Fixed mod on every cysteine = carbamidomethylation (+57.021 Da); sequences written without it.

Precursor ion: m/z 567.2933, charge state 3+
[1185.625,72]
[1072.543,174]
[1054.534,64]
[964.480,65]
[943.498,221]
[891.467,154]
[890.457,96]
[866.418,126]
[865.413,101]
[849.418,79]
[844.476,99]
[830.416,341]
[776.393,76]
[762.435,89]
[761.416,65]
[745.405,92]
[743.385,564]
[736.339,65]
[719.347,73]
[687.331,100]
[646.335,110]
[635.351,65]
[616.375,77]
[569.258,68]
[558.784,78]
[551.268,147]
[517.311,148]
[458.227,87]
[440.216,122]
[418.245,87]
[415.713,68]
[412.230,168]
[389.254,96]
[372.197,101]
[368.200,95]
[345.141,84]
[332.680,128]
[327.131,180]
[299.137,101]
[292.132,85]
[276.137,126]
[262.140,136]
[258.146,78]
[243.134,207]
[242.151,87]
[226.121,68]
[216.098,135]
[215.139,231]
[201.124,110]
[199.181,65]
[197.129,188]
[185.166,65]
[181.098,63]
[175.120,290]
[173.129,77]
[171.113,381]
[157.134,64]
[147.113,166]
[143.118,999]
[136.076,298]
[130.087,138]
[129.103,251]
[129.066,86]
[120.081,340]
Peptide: AVESGALELSPSFHQK
Est. probability: 0.99
Monoisotopic mass: 1698.8577 Da; Error: +0.2 ppm; Explained intensity: 56%; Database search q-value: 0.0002; Order not shown by the fragments: A1-V2, E3-A6, S12-F13, H14-Q15
Assigned peaks:
[1185.625,72] y10+
[1072.543,174] y9+
[1054.534,64] b11+
[964.480,65] n/a
[943.498,221] y8+
[891.467,154] n/a
[890.457,96] n/a
[866.418,126] n/a
[865.413,101] n/a
[849.418,79] n/a
[844.476,99] n/a
[830.416,341] y7+
[776.393,76] n/a
[762.435,89] n/a
[761.416,65] n/a
[745.405,92] n/a
[743.385,564] y6+
[736.339,65] n/a
[719.347,73] n/a
[687.331,100] n/a
[646.335,110] y5+
[635.351,65] n/a
[616.375,77] n/a
[569.258,68] n/a
[558.784,78] n/a
[551.268,147] n/a
[517.311,148] n/a
[458.227,87] n/a
[440.216,122] n/a
[418.245,87] n/a
[415.713,68] y7++
[412.230,168] y3+
[389.254,96] n/a
[372.197,101] y6++
[368.200,95] n/a
[345.141,84] int(ESGA)
[332.680,128] n/a
[327.131,180] n/a
[299.137,101] n/a
[292.132,85] n/a
[276.137,126] n/a
[262.140,136] n/a
[258.146,78] y2-NH3+
[243.134,207] int(LE)
[242.151,87] int(GAL)
[226.121,68] n/a
[216.098,135] int(SGA)
[215.139,231] int(LE-CO)
[201.124,110] int(LS)
[199.181,65] n/a
[197.129,188] n/a
[185.166,65] n/a
[181.098,63] n/a
[175.120,290] n/a
[173.129,77] int(LS-CO)
[171.113,381] b2+
[157.134,64] n/a
[147.113,166] y1+
[143.118,999] a2+
[136.076,298] n/a
[130.087,138] y1-NH3+
[129.103,251] y1-H2O+
[129.066,86] int(GA)
[120.081,340] Imm-F

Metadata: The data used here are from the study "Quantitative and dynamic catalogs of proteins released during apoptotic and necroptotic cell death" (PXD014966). Organism of origin: Homo sapiens. Sample details: time: 7 h; method: label-free. Digestion: trypsin. Acquired with HCD fragmentation.